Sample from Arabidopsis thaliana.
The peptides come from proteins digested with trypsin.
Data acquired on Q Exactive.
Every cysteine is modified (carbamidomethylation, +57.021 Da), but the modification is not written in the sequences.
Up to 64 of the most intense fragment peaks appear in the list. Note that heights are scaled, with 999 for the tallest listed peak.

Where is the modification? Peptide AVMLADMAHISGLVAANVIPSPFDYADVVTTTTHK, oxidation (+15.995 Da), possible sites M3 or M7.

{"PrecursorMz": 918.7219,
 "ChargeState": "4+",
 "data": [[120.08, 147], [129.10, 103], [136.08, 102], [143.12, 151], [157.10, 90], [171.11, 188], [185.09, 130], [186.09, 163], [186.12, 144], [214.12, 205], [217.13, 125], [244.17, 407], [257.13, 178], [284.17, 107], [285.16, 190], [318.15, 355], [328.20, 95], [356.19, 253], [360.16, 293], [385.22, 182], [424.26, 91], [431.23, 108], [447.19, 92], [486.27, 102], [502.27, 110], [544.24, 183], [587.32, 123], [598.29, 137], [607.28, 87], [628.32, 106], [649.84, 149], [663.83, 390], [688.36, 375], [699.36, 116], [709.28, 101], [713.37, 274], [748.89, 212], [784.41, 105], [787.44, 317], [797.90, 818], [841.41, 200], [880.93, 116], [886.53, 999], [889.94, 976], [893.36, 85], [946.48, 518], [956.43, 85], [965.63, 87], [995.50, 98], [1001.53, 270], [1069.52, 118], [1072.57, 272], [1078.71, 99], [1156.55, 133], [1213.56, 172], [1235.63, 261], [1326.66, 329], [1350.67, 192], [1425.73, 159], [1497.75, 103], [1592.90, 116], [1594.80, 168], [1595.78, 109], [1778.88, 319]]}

Ion evidence (b3 at 318.15, b4 at 431.23 and b5 at 502.27) fits M3, not M7. The site is M3: AVM[Oxidation]LADMAHISGLVAANVIPSPFDYADVVTTTTHK.

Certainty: 99%
Fragment matches: 889.94 = y16 2+; 797.90 = y14 2+; 946.48 = y17 2+; 663.83 = b13 2+; 688.36 = y6; 318.15 = b3; 1326.66 = b13; 1778.88 = y16; 787.44 = y7; 360.16 = PFD internal; 713.37 = b14 2+; 1072.57 = y10; 1001.53 = y9; 1235.63 = y11; 356.19 = VAAN internal; 748.89 = b15 2+; 214.12 = NV internal; 1350.67 = y12; 285.16 = y5-H2O 2+; 171.11 = b2; 544.24 = PSPFD internal; 385.22 = y3; 257.13 = AAN internal; 186.09 = AN internal; 1425.73 = b14; 143.12 = a2; 120.08 = imm(F); 186.12 = NV-CO internal; 598.29 = b12-H2O 2+; 1156.55 = b11; 185.09 = PS internal; 587.32 = y5; 1069.52 = b10; 880.93 = y16-H2O 2+; 502.27 = b5; 431.23 = b4; 284.17 = y2; 784.41 = b16 2+; 129.10 = y1-H2O; 486.27 = y4; 136.08 = imm(Y); 709.28 = PFDYAD internal; 447.19 = SPFD internal; 424.26 = NVIP internal; 157.10 = PS-CO internal; 956.43 = b9